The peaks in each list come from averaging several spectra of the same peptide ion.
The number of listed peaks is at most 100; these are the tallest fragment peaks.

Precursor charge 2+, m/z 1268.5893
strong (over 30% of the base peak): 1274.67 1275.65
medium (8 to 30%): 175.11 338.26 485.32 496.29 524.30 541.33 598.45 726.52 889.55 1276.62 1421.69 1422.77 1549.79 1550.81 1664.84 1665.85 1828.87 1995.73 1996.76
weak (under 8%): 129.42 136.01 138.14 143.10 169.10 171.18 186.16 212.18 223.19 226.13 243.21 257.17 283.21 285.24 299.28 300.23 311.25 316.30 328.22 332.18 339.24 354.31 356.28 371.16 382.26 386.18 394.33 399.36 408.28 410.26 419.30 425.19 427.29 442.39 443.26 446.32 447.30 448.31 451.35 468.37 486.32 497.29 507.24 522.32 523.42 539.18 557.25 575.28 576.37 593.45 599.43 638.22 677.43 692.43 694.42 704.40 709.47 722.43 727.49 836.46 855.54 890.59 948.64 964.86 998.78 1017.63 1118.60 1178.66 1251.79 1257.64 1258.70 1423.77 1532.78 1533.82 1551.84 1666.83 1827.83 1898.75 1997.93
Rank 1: VAAGQNPAYDQFPC(+57.02)QYQLFYR, 99%
Formula: C116H162N30O33S | Intensity explained: 60% | Backbone bonds with an ion: 16 of 20
Fragment ions: 136.01 = imm(Y); 143.10 = a2; 171.18 = b2; 175.11 = y1; 299.28 = b4; 338.26 = y2; 399.36 = a5; 410.26 = b5-NH3; 427.29 = b5; 468.37 = y3-NH3; 485.32 = y3; 486.32 = y3 iso1; 523.42 = b6-H2O; 524.30 = b6-NH3; 541.33 = b6; 598.45 = y4; 599.43 = y4 iso1; 692.43 = b8-NH3; 726.52 = y5; 855.54 = b9-NH3; 889.55 = y6; 890.59 = y6 iso1; 1017.63 = y7; 1257.64 = y9-NH3; 1258.70 = y9-NH3 iso1; 1274.67 = y9; 1275.65 = y9 iso1; 1421.69 = y10; 1422.77 = y10 iso1; 1532.78 = y11-NH3; 1533.82 = y11-NH3 iso1; 1549.79 = y11; 1550.81 = y11 iso1; 1664.84 = y12; 1665.85 = y12 iso1; 1827.83 = y13; 1828.87 = y13 iso1

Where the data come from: Sample source (organism): Zea mays. The fragments were produced by HCD. Fragments were measured at unit resolution, so match them within 0.5 m/z.